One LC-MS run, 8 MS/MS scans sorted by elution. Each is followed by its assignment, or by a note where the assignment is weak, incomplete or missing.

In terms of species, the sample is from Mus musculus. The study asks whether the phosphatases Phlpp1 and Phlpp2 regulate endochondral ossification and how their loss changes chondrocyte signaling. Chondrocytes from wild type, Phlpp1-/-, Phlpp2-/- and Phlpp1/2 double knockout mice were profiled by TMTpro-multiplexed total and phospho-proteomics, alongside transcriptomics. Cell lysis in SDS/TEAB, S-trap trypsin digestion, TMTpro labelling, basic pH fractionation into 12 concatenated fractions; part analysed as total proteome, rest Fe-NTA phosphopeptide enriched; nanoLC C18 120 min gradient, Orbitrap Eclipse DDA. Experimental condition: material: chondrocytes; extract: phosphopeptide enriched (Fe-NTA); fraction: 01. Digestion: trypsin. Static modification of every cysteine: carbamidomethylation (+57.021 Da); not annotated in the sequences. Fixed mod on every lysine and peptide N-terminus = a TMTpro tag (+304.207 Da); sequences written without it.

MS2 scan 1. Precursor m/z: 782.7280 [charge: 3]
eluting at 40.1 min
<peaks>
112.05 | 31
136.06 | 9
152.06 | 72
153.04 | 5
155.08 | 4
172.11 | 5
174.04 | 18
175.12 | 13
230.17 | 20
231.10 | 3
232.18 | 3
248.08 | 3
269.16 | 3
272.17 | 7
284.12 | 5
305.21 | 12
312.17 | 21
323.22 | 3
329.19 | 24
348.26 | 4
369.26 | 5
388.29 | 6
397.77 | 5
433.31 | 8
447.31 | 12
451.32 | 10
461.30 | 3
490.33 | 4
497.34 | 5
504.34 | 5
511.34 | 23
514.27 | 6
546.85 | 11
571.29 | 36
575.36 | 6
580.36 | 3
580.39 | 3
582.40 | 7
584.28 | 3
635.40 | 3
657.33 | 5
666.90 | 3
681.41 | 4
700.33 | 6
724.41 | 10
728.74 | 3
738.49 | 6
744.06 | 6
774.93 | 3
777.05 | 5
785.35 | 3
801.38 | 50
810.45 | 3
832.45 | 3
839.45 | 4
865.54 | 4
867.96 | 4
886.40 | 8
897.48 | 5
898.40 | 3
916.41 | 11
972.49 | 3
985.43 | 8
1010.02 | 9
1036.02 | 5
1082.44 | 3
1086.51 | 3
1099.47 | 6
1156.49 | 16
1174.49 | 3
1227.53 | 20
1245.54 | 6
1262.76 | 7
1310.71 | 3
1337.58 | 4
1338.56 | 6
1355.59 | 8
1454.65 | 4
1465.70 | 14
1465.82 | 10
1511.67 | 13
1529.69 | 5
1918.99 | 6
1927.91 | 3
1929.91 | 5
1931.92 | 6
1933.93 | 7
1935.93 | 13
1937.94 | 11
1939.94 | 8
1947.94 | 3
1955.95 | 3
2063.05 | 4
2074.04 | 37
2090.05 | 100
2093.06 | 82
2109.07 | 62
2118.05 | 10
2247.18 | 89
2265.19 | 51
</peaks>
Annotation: 175.12 (y1 +R), 329.19 (y3 +PG), 514.27 (y5 +GQ), 571.29 (y6 +G), 700.33 (y7 +E), 801.38 (y8 +T), 916.41 (y9 +D), 369.26 (b1++ +K), 397.77 (b2++ +G), 447.31 (b3++ +V), 511.34 (b4++ +Q), 546.85 (b5++ +A), 575.36 (b6++ +G), 312.17 (y3-NH3), 898.40 (y9-H2O), 985.43 (y10-H3PO4), 1099.47 (y11-H3PO4), 1156.49 (y12-H3PO4), 1227.53 (y13-H3PO4), 1355.59 (y14-H3PO4), 1454.65 (y15-H3PO4), 1511.67 (y16-H3PO4), 666.90 (b8-H3PO4++), 724.41 (b9-H3PO4++), 774.93 (b10-H3PO4++), 839.45 (b11-H3PO4++), 867.96 (b12-H3PO4++), 777.05 (p-NH3+++), 305.21 (whole tag)
Call: KGVQAGNS[Phospho]DTEGGQPGR (99%)
Modified residues: phosphorylation on S8
Elemental formula: C81[13C]14H159N26[15N]4O36P
Precursor mass error: -0.0 ppm
Source protein: Apoptotic chromatin condensation inducer in the nucleus (Acin1, Q9JIX8)

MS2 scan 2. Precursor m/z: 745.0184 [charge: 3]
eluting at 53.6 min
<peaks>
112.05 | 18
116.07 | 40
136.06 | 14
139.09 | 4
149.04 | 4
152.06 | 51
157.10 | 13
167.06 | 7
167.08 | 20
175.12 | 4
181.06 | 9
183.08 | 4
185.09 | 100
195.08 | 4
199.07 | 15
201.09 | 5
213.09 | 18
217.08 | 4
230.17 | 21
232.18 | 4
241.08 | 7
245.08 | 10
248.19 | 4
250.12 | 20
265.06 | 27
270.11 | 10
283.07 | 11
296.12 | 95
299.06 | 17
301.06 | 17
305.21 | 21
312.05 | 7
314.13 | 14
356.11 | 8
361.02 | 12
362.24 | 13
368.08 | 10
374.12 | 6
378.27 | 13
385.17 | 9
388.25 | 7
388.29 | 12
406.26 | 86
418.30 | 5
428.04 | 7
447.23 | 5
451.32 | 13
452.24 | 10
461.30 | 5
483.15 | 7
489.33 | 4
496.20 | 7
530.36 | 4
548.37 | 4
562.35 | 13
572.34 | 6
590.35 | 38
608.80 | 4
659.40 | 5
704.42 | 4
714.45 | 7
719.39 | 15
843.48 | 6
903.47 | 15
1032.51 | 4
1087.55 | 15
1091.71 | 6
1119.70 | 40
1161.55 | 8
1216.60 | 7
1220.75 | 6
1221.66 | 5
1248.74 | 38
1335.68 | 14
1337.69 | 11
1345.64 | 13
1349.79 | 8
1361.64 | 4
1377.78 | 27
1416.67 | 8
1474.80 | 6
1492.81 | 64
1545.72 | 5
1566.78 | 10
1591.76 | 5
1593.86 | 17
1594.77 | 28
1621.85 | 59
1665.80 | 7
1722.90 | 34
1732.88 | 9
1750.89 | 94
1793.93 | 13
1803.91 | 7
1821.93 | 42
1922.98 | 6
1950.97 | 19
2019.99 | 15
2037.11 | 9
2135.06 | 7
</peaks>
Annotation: 116.07 (y1 +P), 283.07 (y2 +S[Phospho]), 483.15 (y4 +AE), 406.26 (b1 +T), 590.35 (b3 +PS), 1119.70 (b5 +PK), 1248.74 (b6 +E), 1377.78 (b7 +E), 1492.81 (b8 +D), 1621.85 (b9 +E), 1750.89 (b10 +E), 1821.93 (b11 +A), 1950.97 (b12 +E), 185.09 (y2-H3PO4), 265.06 (y2-H2O), 314.13 (y3-H3PO4), 385.17 (y4-H3PO4), 1545.72 (y11-H3PO4), 572.34 (b3-H2O), 1474.80 (b8-H2O), 1732.88 (b10-H2O), 1803.91 (b11-H2O), 2019.99 (b13-H3PO4), 378.27 (a1), 562.35 (a3), 1091.71 (a5), 1220.75 (a6), 1349.79 (a7), 1593.86 (a9), 1722.90 (a10), 1793.93 (a11), 1922.98 (a12), 183.08 (int. EA-H2O), 201.09 (int. EA), 217.08 (int. ED-CO), 245.08 (int. ED), 356.11 (int. EED-H2O), 368.08 (int. AES[Phospho]), 374.12 (int. EED), 530.36 (int. PK), 659.40 (int. PKE), 714.45 (int. PSPK), 843.48 (int. PSPKE), 903.47 (int. PKEED), 1032.51 (int. PKEEDE), 305.21 (whole tag)
Call: TPSPKEEDEEAES[Phospho]P (99%)
Modified residues: phosphorylation on S13
Elemental formula: C79[13C]14H148N17[15N]4O39P
Precursor mass error: +0.1 ppm
Source protein: Nuclear ubiquitous casein and cyclin-dependent kinase substrate 1 (Nucks1, Q80XU3)

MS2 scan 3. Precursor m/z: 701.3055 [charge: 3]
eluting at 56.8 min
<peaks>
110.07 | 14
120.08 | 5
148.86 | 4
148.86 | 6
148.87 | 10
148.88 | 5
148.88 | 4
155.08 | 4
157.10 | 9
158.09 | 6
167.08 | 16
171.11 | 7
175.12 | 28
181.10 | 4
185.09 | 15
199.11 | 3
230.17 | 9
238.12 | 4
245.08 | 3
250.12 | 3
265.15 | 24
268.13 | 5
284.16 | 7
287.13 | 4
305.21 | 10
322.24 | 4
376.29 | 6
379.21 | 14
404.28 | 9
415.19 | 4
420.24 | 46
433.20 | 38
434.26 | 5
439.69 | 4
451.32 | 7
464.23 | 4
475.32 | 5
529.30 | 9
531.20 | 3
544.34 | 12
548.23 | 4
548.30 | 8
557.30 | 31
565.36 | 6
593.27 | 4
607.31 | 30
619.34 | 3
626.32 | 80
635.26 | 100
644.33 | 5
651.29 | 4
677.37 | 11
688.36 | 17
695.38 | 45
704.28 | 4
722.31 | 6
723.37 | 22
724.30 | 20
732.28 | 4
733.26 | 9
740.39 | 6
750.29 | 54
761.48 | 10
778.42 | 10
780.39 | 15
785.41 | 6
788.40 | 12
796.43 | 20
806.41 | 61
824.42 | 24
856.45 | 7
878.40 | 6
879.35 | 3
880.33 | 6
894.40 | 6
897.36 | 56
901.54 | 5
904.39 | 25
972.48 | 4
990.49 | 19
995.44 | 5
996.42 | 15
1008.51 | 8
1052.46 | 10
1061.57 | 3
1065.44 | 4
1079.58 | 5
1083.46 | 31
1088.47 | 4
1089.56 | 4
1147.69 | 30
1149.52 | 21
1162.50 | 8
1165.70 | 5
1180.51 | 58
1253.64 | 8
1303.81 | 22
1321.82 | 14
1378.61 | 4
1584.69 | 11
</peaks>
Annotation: 175.12 (y1 +R), 433.20 (y3 +EE), 548.23 (y4 +D), 635.26 (y5 +S), 750.29 (y6 +N[Deamidated]), 897.36 (y7 +F), 996.42 (y8 +V), 1083.46 (y9 +S), 1180.51 (y10 +P), 420.24 (b1 +D), 557.30 (b2 +H), 644.33 (b3 +S), 158.09 (y1-NH3), 287.13 (y2-NH3), 415.19 (y3-H2O), 531.20 (y4-NH3), 732.28 (y6-H2O), 733.26 (y6-NH3), 879.35 (y7-H2O), 880.33 (y7-NH3), 1065.44 (y9-H2O), 1162.50 (y10-H2O), 1584.69 (y14-H3PO4), 626.32 (b3-H2O), 723.37 (b4-H2O), 824.42 (b5-H3PO4), 904.39 (b5-H2O), 1008.51 (b7-H3PO4), 1088.47 (b7-H2O), 529.30 (a2), 157.10 (int. SP-CO), 167.08 (int. SP-H2O), 185.09 (int. SP), 245.08 (int. DE), 284.16 (int. PSV), 110.07 (immonium H), 120.08 (immonium F), 305.21 (whole tag)
Call: DHSPT[Phospho]PSVFN[Deamidated]SDEER (90%)
Modified residues: phosphorylation on T5 and deamidation on N10
Elemental formula: C79[13C]7H130N21[15N]2O36P
Precursor mass error: -0.7 ppm
Source protein: Pre-mRNA 3'-end-processing factor FIP1 (Fip1l1, Q9D824)

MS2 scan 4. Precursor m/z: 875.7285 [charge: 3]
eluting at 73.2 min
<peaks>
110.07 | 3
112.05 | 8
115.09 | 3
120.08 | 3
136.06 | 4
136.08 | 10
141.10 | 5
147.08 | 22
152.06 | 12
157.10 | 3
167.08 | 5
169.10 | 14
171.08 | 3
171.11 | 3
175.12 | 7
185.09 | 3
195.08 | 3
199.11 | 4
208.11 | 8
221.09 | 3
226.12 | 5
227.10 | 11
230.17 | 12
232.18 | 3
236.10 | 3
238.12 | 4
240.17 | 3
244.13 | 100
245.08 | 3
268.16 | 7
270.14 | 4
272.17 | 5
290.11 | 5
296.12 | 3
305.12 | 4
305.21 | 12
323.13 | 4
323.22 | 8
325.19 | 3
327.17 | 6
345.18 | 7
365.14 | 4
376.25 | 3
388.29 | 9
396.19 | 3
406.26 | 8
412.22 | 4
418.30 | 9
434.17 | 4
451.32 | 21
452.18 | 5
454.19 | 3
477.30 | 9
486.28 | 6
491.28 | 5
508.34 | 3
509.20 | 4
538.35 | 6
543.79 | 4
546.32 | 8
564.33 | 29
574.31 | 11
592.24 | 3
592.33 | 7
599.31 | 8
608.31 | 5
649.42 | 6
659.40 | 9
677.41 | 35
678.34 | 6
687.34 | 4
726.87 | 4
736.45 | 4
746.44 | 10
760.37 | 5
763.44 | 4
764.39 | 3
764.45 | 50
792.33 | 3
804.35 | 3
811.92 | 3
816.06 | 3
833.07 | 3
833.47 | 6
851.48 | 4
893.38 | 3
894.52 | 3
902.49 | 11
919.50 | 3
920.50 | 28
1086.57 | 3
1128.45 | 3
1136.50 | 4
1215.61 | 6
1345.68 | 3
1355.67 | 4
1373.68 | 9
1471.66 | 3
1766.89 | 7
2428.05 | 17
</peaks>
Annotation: 147.08 (y1 +Q), 244.13 (y2 +P), 345.18 (y3 +T), 1136.50 (y11), 406.26 (b1 +T), 477.30 (b2 +A), 564.33 (b3 +S), 677.41 (b4 +I), 764.45 (b5 +S), 851.48 (b6 +S), 226.12 (y2-H2O), 227.10 (y2-NH3), 327.17 (y3-H2O), 546.32 (b3-H2O), 659.40 (b4-H2O), 746.44 (b5-H2O), 833.47 (b6-H2O), 920.50 (b7-H3PO4), 1471.66 (b12-H2O), 649.42 (a4), 736.45 (a5), 141.10 (int. PA-CO), 157.10 (int. VG), 167.08 (int. PS-H2O), 169.10 (int. PA), 171.11 (int. AV), 185.09 (int. PS), 199.11 (int. TP), 221.09 (int. YG), 268.16 (int. PAV), 270.14 (int. TPA), 325.19 (int. PAVG), 365.14 (int. GSYG), 412.22 (int. PAVGS), 136.08 (immonium Y), 305.21 (whole tag)
Call: TASISSS[Phospho]PSEGTPAVGSYGCTPQ (85%); alternatively TASISSSPSEGT[Phospho]PAVGSYGCTPQ (10%)
Localization is not certain.
Modified residues: phosphorylation on S7
Elemental formula: C100[13C]7H171N26[15N]2O44PS
Precursor mass error: -0.0 ppm
Source protein: La-related protein 1 (Larp1, Q6ZQ58)

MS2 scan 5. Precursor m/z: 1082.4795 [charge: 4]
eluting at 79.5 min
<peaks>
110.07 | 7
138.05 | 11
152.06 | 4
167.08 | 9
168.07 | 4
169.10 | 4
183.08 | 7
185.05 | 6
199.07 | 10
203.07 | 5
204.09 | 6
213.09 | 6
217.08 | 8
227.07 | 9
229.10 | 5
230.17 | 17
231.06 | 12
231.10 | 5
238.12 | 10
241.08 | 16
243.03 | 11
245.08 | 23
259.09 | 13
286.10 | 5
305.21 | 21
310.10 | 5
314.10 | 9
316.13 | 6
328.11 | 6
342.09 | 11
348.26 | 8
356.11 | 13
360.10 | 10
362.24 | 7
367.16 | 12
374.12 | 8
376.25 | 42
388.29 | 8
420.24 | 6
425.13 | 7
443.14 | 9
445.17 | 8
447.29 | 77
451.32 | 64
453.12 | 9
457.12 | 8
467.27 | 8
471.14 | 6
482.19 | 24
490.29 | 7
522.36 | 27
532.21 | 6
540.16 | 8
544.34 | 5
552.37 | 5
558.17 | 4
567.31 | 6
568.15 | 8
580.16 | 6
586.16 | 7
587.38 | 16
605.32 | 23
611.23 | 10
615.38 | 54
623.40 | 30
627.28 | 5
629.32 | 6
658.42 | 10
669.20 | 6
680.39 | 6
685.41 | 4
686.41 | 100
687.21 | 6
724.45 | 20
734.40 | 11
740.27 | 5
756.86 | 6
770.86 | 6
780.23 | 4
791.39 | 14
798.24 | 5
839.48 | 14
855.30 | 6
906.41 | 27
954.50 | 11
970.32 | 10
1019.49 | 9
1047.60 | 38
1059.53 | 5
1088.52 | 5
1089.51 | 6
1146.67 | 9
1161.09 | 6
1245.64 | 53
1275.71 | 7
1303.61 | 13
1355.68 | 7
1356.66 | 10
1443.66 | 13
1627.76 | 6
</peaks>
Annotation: 451.32 (y1 +K), 552.37 (y2 +T), 623.40 (y3 +A), 839.48 (y5 +SE), 420.24 (y5++), 954.50 (y6 +D), 1245.64 (y9 +PGH), 362.24 (b1 +G), 490.29 (b2 +Q), 605.32 (b3 +N[Deamidated]), 791.39 (b5 +GE), 906.41 (b6 +D), 1019.49 (b7 +L), 1355.68 (y10-H2O), 1356.66 (y10-NH3), 1088.52 (b8-H3PO4), 316.13 (int. PMS), 445.17 (int. EPMS), 532.21 (int. PMSES), 110.07 (immonium H), 305.21 (whole tag), 1089.51 (b8-H3PO4 iso1)
Call: GQN[Deamidated]GEDLS[Phospho]T[Phospho]GGASPSAEGEPMSESLVQPGHDSEATK selected as M+1 (90%)
Modified residues: deamidation on N3, phosphorylation on S8 and phosphorylation on T9
Elemental formula: C159[13C]14H277N43[15N]4O75P2S
Source protein: Protein HEXIM1 (Hexim1, Q8R409)

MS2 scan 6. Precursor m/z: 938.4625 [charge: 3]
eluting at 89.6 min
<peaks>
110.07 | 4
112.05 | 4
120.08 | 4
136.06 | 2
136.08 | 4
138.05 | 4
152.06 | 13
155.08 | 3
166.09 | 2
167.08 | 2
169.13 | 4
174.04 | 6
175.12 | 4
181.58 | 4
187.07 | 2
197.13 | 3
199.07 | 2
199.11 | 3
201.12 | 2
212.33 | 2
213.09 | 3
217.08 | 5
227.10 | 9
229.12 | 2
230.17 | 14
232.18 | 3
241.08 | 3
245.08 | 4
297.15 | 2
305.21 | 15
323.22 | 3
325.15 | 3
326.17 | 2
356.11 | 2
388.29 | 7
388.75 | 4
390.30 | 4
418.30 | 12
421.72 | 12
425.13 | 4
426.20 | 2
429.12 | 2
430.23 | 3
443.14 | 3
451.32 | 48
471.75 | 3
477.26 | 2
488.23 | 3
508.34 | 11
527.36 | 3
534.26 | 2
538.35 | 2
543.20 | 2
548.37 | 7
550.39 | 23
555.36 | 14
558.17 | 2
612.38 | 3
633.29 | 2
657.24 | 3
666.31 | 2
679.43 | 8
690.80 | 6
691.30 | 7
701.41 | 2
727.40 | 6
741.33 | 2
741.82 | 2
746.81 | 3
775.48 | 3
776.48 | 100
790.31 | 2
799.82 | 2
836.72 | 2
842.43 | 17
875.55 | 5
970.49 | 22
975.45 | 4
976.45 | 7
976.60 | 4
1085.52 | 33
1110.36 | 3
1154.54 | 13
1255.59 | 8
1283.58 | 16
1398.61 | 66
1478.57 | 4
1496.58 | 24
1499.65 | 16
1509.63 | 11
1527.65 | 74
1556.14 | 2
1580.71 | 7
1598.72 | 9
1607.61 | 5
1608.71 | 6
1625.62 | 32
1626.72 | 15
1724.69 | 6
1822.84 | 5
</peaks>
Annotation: 451.32 (y1 +K), 550.39 (y2 +V), 679.43 (y3 +E), 776.48 (y4 +P), 388.75 (y4++), 875.55 (y5 +V), 976.60 (y6 +T), 418.30 (b1 +L), 555.36 (b2 +H), 612.38 (b3 +G), 727.40 (b4 +D), 842.43 (b5 +D), 421.72 (b5++), 970.49 (b6 +Q), 1085.52 (b7 +D), 1496.58 (b10 +S[Phospho]ED), 1625.62 (b11 +E), 1724.69 (b12 +V), 534.26 (b7-H2O++), 1154.54 (b8-H3PO4), 1283.58 (b9-H3PO4), 1398.61 (b10-H3PO4), 1478.57 (b10-H2O), 1527.65 (b11-H3PO4), 1607.61 (b11-H2O), 1626.72 (b12-H3PO4), 390.30 (a1), 527.36 (a2), 169.13 (int. VP-CO), 197.13 (int. VP), 199.11 (int. PE-CO), 201.12 (int. TV), 217.08 (int. ED-CO), 227.10 (int. PE), 229.12 (int. EV), 245.08 (int. ED), 326.17 (int. VPE), 110.07 (immonium H), 305.21 (whole tag)
Call: LHGDDQDS[Phospho]EDEVLTVPEVK (99%)
Modified residues: phosphorylation on S8
Elemental formula: C105[13C]14H192N25[15N]4O46P
Precursor mass error: -0.3 ppm
Source protein: Cation-independent mannose-6-phosphate receptor (Igf2r, Q07113)

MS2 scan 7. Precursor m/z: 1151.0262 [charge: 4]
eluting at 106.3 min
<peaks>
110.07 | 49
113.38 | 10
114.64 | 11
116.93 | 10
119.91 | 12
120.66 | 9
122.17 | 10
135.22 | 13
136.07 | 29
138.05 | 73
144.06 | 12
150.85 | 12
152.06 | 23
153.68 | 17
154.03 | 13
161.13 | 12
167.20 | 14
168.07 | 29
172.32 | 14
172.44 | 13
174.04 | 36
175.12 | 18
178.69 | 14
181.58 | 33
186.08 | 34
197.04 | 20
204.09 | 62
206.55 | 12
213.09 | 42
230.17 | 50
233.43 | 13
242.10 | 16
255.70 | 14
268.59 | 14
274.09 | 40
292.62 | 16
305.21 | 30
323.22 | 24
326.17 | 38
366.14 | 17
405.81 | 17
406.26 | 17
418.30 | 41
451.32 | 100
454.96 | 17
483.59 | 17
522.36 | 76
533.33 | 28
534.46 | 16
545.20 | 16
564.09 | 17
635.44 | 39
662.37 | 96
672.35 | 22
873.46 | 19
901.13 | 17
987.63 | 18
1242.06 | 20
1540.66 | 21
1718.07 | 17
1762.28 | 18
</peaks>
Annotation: 451.32 (y1 +K), 522.36 (y2 +A), 635.44 (y3 +L), 418.30 (b1 +I), 533.33 (b2 +D), 662.37 (b3 +E), 873.46 (b5 +PN), 326.17 (int. PDI), 110.07 (immonium H), 136.07 (immonium Y), 305.21 (whole tag)
Call: IDEPNT[Phospho]PYHNMIGDDEDAYSDSEGNEVM[Oxidation]TPDILAK selected as M+1 (35%); alternatively IDEPNT[Phospho]PYHNM[Oxidation]IGDDEDAYSDSEGNEVMTPDILAK selected as M+1 (15%); alternatively something unlisted (50%)
Localization is not certain.

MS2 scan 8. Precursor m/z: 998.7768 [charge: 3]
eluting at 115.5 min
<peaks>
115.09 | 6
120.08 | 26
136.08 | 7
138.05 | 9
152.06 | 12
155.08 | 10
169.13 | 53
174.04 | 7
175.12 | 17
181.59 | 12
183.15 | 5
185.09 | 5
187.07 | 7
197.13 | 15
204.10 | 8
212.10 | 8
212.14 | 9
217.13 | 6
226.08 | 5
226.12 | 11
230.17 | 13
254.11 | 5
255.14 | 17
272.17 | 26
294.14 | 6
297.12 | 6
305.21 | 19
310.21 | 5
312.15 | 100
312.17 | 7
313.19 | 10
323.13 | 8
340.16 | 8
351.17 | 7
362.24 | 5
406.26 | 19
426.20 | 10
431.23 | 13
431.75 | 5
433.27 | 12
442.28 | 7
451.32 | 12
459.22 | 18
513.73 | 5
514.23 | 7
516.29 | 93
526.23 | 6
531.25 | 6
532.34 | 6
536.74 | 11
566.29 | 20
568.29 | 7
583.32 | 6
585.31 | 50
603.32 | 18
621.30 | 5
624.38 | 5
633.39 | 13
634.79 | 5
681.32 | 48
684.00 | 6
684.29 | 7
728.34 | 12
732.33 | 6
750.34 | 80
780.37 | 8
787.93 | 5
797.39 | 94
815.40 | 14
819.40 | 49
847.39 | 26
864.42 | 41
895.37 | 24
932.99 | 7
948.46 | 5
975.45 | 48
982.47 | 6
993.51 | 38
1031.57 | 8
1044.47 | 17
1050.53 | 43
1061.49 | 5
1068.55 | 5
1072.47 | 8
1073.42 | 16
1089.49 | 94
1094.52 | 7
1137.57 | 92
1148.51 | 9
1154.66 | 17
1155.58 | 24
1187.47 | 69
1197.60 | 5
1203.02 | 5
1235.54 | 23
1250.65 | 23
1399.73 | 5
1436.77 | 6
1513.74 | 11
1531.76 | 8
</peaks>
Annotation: 175.12 (y1 +R), 272.17 (y2 +P), 516.29 (y4 +PF), 895.37 (y7 +PDS[Phospho]), 1148.51 (y10 +GPV), 1235.54 (y11 +S), 406.26 (b1 +T), 566.29 (b2 +C), 681.32 (b3 +D), 1073.42 (b6 +S[Phospho]PQ), 1187.47 (b7 +N), 255.14 (y2-NH3), 585.31 (y5-H3PO4), 797.39 (y7-H3PO4), 993.51 (y9-H3PO4), 1050.53 (y10-H3PO4), 1137.57 (y11-H3PO4), 1250.65 (y12-H3PO4), 750.34 (b4-H3PO4), 847.39 (b5-H3PO4), 975.45 (b6-H3PO4), 1089.49 (b7-H3PO4), 155.08 (int. GP), 169.13 (int. PV-CO), 197.13 (int. PV), 212.10 (int. NP), 226.12 (int. PQ), 312.15 (int. PVD), 340.16 (int. PQN), 426.20 (int. NPVD), 459.22 (int. PVDF), 120.08 (immonium F), 305.21 (whole tag)
Call: TCDS[Phospho]PQNPVDFISGPVPDS[Phospho]PFPR selected as M+1 (99%)
Modified residues: phosphorylation on S4 and phosphorylation on S19
Elemental formula: C119[13C]7H192N30[15N]2O46P2S
Source protein: Ubiquitin carboxyl-terminal hydrolase 10 (Usp10, P52479)